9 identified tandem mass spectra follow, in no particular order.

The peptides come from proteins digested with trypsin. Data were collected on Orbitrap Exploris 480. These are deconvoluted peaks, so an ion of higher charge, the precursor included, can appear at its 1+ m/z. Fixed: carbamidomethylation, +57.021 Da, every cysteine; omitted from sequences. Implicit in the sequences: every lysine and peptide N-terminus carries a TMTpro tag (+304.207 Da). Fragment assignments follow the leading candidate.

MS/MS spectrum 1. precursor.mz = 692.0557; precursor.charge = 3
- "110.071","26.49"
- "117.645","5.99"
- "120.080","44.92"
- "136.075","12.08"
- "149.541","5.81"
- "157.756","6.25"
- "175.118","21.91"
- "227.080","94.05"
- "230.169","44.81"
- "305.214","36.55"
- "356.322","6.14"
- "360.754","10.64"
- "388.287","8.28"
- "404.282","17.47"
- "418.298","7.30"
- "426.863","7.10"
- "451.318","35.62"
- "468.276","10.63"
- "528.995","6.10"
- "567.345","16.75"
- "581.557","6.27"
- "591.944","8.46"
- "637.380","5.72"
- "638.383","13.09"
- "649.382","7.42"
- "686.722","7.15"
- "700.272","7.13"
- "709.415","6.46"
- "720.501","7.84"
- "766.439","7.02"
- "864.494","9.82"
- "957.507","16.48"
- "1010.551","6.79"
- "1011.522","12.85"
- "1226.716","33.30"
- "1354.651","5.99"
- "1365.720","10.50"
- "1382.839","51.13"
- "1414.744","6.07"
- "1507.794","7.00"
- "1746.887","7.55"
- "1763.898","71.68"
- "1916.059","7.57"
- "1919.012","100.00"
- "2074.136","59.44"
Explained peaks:
ion	m/z
y(1)	175.118
y(3)	720.501
y(3) 2+	360.754
y(9)	1365.720
y(11)	1507.794
b(1)	468.276
b(2)	567.345
b(3)	638.383
b(4)	709.415
b(5)	766.439
b(7)	1011.522
b(10)	1354.651
precursor	2074.136
imm(Y)	136.075
tag ion	305.214
Candidates, best first:
1. YVAAGMNPMDLKR (0.99)

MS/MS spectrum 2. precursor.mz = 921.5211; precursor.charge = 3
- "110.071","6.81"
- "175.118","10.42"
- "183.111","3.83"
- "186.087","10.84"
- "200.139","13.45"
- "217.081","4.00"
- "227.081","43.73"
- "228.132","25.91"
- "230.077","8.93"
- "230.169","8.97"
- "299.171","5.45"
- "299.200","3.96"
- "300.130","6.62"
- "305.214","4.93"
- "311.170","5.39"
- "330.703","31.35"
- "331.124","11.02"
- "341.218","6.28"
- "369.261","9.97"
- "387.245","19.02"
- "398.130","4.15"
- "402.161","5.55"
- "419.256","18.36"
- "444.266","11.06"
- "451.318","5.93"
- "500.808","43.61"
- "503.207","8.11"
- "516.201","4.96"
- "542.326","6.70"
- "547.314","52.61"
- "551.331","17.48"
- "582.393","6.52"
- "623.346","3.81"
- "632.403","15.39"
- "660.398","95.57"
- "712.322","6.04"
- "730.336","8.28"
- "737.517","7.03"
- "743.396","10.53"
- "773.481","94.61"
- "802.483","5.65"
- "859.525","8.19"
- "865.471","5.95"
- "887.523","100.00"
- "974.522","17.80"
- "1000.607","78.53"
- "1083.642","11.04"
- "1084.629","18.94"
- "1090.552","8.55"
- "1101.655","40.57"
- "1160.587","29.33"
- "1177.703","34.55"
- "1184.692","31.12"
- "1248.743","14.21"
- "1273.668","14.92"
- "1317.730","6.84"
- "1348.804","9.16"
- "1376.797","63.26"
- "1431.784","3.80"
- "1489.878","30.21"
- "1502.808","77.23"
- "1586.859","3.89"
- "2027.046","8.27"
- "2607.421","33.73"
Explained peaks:
ion	m/z
y(1)	175.118
y(8)	974.522
y(10)	1160.587
y(11)	1273.668
b(1)	737.517
b(1) 2+	369.261
b(5)	1177.703
b(6)	1248.743
b(7)	1376.797
b(8)	1489.878
a(7)	1348.804
tag ion	305.214
Candidates, best first:
1. KPEVDAQLIADSITQQLER (0.90)

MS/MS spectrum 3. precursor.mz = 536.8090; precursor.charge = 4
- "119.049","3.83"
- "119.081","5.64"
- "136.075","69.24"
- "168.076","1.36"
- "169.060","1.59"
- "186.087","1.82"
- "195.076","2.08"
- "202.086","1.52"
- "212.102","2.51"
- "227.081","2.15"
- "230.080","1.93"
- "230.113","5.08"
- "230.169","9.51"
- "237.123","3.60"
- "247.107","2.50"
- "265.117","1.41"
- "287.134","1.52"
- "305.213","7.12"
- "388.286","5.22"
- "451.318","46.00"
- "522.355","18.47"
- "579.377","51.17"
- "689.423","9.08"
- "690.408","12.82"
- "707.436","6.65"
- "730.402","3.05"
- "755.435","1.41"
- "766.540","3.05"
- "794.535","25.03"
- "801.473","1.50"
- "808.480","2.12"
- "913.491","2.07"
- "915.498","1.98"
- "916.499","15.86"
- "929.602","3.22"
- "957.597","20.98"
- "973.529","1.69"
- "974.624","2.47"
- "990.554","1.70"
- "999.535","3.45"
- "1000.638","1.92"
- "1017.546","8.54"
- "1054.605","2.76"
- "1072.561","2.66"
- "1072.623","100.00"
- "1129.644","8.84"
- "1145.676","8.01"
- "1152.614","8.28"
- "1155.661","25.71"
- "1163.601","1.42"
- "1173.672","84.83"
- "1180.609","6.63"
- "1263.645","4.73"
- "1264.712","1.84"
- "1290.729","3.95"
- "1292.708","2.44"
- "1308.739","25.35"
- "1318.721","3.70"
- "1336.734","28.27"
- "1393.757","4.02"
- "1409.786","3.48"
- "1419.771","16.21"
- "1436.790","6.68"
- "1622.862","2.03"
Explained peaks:
ion	m/z
y(1)	451.318
y(2)	522.355
y(3)	579.377
y(4)	707.436
y(5)	808.480
b(2)	794.535
b(3)	957.597
b(4)	1072.623
b(5)	1173.672
b(6)	1336.734
b(9)	1622.862
y(4)-H2O	689.423
y(4)-NH3	690.408
b(4)-H2O	1054.605
b(5)-H2O	1155.661
b(6)-H2O	1318.721
b(7)-H2O	1419.771
a(2)	766.540
a(3)	929.602
a(5)	1145.676
a(6)	1308.739
internal-QG	186.087
internal-TQ-H2O	212.102
internal-TQ	230.113
internal-TY-CO	237.123
internal-TY-H2O	247.107
internal-TY	265.117
internal-TQG	287.134
imm(Y)	136.075
tag ion	305.213
Candidates, best first:
1. GKYDTYTQGAK (0.99)

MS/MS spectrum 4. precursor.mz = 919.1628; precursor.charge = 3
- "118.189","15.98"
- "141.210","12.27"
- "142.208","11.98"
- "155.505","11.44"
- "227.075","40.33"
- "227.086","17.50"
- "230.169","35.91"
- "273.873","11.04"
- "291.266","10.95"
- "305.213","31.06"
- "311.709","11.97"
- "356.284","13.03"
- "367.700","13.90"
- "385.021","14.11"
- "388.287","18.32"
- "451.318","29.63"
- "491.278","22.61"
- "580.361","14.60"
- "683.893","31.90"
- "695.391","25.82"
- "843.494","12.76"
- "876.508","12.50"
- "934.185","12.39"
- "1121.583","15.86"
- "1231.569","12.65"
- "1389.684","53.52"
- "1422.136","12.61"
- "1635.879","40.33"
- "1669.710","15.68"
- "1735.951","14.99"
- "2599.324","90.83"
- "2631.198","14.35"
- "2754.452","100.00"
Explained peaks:
ion	m/z
y(1)	451.318
y(2)	580.361
y(3)	695.391
y(9)	1389.684
b(2)	491.278
b(8) 2+	683.893
b(11)	1635.879
tag ion	305.213
Candidates, best first:
1. ADGTGVEKPGDYYVDEK (0.90)

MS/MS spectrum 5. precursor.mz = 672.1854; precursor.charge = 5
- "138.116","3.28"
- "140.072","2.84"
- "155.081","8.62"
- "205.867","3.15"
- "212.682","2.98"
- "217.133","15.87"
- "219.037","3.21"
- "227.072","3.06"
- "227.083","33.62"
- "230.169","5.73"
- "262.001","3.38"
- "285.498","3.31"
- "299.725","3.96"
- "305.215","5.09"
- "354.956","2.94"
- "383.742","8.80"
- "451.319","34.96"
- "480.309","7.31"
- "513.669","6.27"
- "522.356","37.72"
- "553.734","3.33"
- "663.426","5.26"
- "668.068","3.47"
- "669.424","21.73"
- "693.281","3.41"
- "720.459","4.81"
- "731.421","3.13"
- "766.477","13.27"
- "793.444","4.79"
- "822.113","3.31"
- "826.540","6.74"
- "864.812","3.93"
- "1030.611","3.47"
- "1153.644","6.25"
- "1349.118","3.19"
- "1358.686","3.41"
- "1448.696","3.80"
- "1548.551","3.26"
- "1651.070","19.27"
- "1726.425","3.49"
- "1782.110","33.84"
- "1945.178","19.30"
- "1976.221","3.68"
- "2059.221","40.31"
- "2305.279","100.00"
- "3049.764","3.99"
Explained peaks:
ion	m/z
y(1)	451.319
y(2)	522.356
y(3)	669.424
y(4)	766.477
y(4) 2+	383.742
b(5) 3+	480.309
b(7)	1651.070
b(8)	1782.110
b(9)	1945.178
b(10) 3+	668.068
b(11)	2059.221
b(13)	2305.279
internal-GP	155.081
tag ion	305.215
Candidates, best first:
1. GKKPDVIMYGGMDATGGPFAK (0.99)

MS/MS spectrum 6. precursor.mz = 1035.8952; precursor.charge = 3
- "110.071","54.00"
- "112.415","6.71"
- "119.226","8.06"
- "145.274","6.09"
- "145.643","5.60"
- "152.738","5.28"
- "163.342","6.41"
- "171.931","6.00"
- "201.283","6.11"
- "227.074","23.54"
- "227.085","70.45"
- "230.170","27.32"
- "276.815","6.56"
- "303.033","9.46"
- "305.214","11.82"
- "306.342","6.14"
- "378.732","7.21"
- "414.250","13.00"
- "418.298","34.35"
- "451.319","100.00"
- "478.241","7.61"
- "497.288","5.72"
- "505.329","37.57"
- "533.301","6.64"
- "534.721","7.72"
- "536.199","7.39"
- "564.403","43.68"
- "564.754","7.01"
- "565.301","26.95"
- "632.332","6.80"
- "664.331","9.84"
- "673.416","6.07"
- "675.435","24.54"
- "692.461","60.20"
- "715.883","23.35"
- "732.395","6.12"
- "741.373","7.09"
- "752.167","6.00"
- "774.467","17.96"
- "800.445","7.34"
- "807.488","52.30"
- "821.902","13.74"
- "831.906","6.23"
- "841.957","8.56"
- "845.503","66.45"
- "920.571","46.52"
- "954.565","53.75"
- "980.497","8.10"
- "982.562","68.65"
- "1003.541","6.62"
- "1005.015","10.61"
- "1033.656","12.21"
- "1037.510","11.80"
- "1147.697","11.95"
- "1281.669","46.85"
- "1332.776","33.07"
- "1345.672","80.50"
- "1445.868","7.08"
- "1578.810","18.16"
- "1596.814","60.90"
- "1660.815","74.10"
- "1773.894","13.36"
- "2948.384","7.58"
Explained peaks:
ion	m/z
y(1)	451.319
y(2)	564.403
y(3)	692.461
y(4)	807.488
y(5)	920.571
y(6)	1033.656
y(7)	1147.697
y(9)	1332.776
y(10)	1445.868
b(1)	418.298
b(2)	505.329
b(4)	673.416
b(5)	774.467
b(6)	845.503
b(7)	982.562
b(8) 2+	565.301
b(10)	1345.672
b(13)	1660.815
b(14)	1773.894
y(3)-NH3	675.435
b(10)-CH4SO	1281.669
b(10)-H2O 2+	664.331
b(13)-CH4SO	1596.814
b(13)-H2O 2+	821.902
a(7)	954.565
internal-PATAH	478.241
imm(H)	110.071
tag ion	305.214
Candidates, best first:
1. LSPATAHM[+15.9949]TDLSDIGQNLLDQIK (0.99)

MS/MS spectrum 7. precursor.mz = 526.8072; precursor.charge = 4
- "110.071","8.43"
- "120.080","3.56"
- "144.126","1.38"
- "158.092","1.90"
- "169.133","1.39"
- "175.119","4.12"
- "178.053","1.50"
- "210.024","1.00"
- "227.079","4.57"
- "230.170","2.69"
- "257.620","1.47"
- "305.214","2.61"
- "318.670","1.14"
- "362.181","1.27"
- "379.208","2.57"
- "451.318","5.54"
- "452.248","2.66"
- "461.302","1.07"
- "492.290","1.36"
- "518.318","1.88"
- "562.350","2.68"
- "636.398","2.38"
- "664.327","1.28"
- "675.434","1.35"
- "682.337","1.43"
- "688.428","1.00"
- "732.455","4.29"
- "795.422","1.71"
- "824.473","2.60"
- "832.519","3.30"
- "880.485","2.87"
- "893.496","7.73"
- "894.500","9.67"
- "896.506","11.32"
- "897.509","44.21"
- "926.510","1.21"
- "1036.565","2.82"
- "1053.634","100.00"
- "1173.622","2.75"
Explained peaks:
ion	m/z
y(1)	451.318
y(3)	636.398
y(5)	832.519
b(1)	452.248
b(3)	682.337
b(4)	795.422
b(6)	1036.565
b(7)	1173.622
y(2)-NH3	562.350
b(3)-H2O	664.327
imm(H)	110.071
tag ion	305.214
Candidates, best first:
1. M[+15.9949]ETILQHVPVGQK (0.90)

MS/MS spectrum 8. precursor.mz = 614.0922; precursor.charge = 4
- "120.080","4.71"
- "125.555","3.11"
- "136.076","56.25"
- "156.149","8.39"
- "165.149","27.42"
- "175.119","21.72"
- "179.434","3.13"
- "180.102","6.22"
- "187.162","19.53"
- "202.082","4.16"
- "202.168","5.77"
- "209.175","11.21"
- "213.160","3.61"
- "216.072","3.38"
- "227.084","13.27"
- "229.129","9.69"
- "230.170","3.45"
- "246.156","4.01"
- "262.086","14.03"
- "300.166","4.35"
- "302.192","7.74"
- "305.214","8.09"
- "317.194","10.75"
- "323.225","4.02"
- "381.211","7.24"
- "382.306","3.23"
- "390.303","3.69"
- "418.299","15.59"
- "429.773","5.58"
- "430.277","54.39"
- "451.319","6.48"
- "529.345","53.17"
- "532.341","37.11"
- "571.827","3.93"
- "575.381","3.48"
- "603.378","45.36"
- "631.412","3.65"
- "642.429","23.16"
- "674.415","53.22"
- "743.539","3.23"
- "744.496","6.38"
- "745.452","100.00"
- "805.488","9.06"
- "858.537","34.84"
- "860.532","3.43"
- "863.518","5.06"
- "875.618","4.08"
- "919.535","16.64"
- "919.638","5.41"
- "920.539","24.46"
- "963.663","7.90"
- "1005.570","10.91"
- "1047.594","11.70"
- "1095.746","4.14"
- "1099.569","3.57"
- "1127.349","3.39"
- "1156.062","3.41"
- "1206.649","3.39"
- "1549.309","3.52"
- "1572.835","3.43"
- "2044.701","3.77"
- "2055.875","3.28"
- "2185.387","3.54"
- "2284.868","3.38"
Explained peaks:
ion	m/z
y(1)	175.119
y(2)	246.156
y(3)	317.194
y(4)	430.277
y(5)	529.345
y(6)	642.429
y(7)	805.488
y(9)	919.535
y(10)	1047.594
b(1)	418.299
b(2)	532.341
b(3)	603.378
b(4)	674.415
b(5)	745.452
b(6)	858.537
b(7)	1005.570
b(9)	1206.649
y(2)-NH3	229.129
y(3)-NH3	300.166
a(1)	390.303
a(3)	575.381
internal-NS	202.082
internal-LV	213.160
internal-M[+15.9949]N	262.086
imm(Y)	136.076
tag ion	305.214
Candidates, best first:
1. INAAALM[+15.9949]NSSLQGGYLVIAAR (0.99)

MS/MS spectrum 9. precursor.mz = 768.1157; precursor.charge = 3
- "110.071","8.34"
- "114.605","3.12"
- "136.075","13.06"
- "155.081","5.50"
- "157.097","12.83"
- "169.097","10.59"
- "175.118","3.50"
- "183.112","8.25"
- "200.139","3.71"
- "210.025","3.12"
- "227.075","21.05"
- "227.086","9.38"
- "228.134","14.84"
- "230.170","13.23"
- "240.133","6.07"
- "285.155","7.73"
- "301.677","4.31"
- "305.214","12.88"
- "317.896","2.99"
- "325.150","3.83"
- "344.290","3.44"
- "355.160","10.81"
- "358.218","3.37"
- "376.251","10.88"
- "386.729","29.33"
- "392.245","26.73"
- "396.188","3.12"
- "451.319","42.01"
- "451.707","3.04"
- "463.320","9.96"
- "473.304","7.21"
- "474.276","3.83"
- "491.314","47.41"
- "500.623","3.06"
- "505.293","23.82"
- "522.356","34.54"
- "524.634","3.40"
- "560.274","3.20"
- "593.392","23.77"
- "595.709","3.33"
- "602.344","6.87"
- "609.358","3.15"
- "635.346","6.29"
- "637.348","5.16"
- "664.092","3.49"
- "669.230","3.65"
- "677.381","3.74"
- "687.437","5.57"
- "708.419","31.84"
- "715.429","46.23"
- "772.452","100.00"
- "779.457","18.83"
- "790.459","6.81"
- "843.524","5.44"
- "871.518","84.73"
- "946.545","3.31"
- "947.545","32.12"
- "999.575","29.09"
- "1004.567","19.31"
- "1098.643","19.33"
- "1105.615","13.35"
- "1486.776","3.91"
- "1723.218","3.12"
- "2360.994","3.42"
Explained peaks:
ion	m/z
y(1)	451.319
y(2)	522.356
y(3)	593.392
y(4)	708.419
y(5)	779.457
y(7)	947.545
y(7) 2+	474.276
y(8)	1004.567
y(9)	1105.615
b(1)	376.251
b(2)	505.293
b(3)	602.344
b(4)	715.429
b(5)	772.452
b(6)	871.518
b(7)	999.575
b(8)	1098.643
a(4)	687.437
a(6)	843.524
internal-GP	155.081
internal-GV	157.097
internal-PA	169.097
internal-VQ-CO	200.139
internal-VQ	228.134
internal-PAA	240.133
internal-GVQ	285.155
internal-PAAD	355.160
tag ion	305.214
Candidates, best first:
1. AEPIGVQVVTGPAADAAK (0.99)